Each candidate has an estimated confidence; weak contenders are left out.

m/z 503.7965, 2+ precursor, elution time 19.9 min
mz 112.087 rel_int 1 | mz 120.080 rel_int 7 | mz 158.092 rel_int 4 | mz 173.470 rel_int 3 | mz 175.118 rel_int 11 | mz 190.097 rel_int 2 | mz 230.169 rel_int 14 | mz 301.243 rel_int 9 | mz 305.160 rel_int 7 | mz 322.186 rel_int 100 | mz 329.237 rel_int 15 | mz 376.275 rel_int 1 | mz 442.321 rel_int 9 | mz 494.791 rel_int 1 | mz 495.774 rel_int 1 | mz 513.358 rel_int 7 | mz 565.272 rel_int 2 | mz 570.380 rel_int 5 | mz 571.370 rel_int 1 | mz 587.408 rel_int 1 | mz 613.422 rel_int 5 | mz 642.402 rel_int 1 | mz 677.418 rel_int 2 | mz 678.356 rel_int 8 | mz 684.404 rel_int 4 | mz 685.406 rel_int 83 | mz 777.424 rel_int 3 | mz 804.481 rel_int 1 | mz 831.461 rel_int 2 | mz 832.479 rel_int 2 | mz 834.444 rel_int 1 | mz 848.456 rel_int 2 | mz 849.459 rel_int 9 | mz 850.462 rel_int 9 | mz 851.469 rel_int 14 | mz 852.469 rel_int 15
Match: (tmt)-VLAGDFR (high, 99%)
Modifications: a TMT 6/10/11-plex tag on the N-terminus
Formula: C43[13C]4H76N11[15N]O12
Matched intensity: 79%
Species: Chaetomium thermophilum
Stretches of unproven order: none
Fragment assignments: 175.118 -> y1; 322.186 -> y2; 565.272 -> y5; 678.356 -> y6; 329.237 -> b1; 442.321 -> b2; 513.358 -> b3; 570.380 -> b4; 685.406 -> b5; 832.479 -> b6; 158.092 -> y1-NH3; 305.160 -> y2-NH3; 301.243 -> a1; 804.481 -> a6; 494.791 -> parent-H2O 2+; 112.087 -> imm. R-NH3; 120.080 -> imm. F; 230.169 -> whole tag

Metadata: This one is from Thermochaetoides thermophila. Experimental condition: strain: CGMCC 3.17990; material: mycelium; medium: CCM medium; time: 3 days growth; temperature: 30, 50 and 55 °C mixed in one TMT set; fraction: 10. Proteolysis was carried out with trypsin. MS instrument: Q Exactive Plus | fragmentation: HCD.